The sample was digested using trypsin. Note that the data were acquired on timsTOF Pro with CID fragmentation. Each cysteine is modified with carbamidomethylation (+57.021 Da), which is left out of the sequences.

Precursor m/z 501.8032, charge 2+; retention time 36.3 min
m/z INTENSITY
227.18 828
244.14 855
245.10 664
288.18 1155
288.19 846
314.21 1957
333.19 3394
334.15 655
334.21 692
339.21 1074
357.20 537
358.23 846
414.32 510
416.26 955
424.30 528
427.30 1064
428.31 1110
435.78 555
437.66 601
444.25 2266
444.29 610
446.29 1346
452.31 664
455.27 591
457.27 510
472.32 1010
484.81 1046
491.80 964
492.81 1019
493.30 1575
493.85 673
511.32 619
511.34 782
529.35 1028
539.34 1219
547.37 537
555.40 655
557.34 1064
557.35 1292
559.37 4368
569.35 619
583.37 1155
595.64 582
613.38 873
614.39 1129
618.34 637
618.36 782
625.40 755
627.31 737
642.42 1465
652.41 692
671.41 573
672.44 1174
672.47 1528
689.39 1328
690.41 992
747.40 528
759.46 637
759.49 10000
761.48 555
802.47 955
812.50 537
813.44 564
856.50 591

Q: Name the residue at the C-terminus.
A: Lysine, symbol K.

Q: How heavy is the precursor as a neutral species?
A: Result 1001.592 Da; calc: (m/z − 1.00728) × 2.

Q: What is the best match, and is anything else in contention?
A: DKSIILWK
Reliability: almost certain, 99%

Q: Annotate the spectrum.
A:
mz,ion
244.14,b2
314.21,internal SII
333.19,y2
427.30,internal SIIL
435.78,y7-NH3(2+)
444.25,b4
444.29,y7(2+)
446.29,y3
492.81,precursor-H2O(2+)
493.30,precursor-NH3(2+)
557.34,b5
559.37,y4
652.41,b6-H2O
672.44,y5
759.49,y6
856.50,b7